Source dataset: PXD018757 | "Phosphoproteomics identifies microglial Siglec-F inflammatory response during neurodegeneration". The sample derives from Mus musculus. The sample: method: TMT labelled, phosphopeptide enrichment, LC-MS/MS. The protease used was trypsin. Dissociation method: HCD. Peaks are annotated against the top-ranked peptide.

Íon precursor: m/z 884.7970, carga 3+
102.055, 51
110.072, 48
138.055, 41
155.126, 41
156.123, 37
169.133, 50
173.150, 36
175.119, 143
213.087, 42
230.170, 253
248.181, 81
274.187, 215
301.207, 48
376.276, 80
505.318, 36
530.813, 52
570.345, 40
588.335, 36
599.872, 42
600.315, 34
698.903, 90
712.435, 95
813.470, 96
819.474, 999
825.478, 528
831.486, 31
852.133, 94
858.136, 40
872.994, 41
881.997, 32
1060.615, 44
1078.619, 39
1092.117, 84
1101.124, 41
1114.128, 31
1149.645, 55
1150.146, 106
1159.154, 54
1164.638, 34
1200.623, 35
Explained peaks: 175.119 -> y1 +R | 274.187 -> y2 +V | 712.435 -> y6 | 599.872 -> y8^2 +K[TMT6plex]E | 301.207 -> b1 +[TMT6plex]-A | 698.903 -> y10-H3PO4^2 | 588.335 -> b4-H3PO4 | 1060.615 -> b6-H3PO4 | 530.813 -> b6-H3PO4^2 | 852.133 -> p-H3PO4^3 | 102.055 -> immonium E | 230.170 -> tag ion
Potential peptides:
* [TMT6plex]-AAFS[Phospho]K[TMT6plex]DES[Phospho]K[TMT6plex]EPIVEVR, 0.90
Modifications: a TMT 6/10/11-plex tag on the N-terminus, phosphorylation on S4, a TMT 6/10/11-plex tag on K5, phosphorylation on S8 and a TMT 6/10/11-plex tag on K9
Monoisotopic mass: 2651.3581 Da
Precursor mass error: +4.2 ppm
Protein: Neural cell adhesion molecule 1 (Ncam1, P13595)
Residues: 767-782
Organism: Mus musculus
Measured neutral mass: 2651.369 Da